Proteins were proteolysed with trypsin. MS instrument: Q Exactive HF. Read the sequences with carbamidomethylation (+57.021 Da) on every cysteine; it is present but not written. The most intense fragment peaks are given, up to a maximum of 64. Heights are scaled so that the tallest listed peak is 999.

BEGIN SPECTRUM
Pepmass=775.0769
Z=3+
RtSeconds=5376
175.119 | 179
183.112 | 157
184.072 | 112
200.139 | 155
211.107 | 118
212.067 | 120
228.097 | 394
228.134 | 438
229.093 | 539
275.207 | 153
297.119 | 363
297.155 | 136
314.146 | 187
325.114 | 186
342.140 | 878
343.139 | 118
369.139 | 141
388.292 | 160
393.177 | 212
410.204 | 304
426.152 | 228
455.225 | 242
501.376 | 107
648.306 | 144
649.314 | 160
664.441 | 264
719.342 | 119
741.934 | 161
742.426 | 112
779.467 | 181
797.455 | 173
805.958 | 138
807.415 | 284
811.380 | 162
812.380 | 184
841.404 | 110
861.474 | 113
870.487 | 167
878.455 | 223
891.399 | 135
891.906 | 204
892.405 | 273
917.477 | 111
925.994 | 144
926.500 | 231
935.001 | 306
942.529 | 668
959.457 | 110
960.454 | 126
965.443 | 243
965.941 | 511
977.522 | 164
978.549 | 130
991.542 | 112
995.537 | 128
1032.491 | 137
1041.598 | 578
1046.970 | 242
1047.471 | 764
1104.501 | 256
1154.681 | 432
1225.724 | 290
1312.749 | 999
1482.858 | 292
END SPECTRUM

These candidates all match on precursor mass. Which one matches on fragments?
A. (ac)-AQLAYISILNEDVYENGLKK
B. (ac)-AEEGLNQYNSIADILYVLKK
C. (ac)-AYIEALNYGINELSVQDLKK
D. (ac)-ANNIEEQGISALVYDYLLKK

Result: D, (ac)-ANNIEEQGISALVYDYLLKK.

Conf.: confident, 99%
Peak assignments: 200.14 [internal NI-CO]; 228.10 [b2]; 228.13 [internal NI]; 229.09 [internal NN]; 275.21 [y2]; 314.15 [a3]; 325.11 [b3-NH3]; 342.14 [b3]; 388.29 [y3]; 455.23 [b4]; 501.38 [y4]; 664.44 [y5]; 741.93 [y13^2+]; 779.47 [y6]; 797.46 [y14-NH3^2+]; 805.96 [y14^2+]; 861.47 [y15-H2O^2+]; 870.49 [y15^2+]; 925.99 [y16-H2O^2+]; 926.50 [y16-NH3^2+]; 935.00 [y16^2+]; 942.53 [y7]; 991.54 [y17^2+]; 1041.60 [y8]; 1154.68 [y9]; 1225.72 [y10]; 1312.75 [y11]; 1482.86 [y13]
Apparently also in the isolation window: GVQYLNEIKDSVVAGFQWAAK/3 at m/z 775.08, with 807.42 [y7]; 878.46 [y8]; 917.48 [b8]; 977.52 [y9]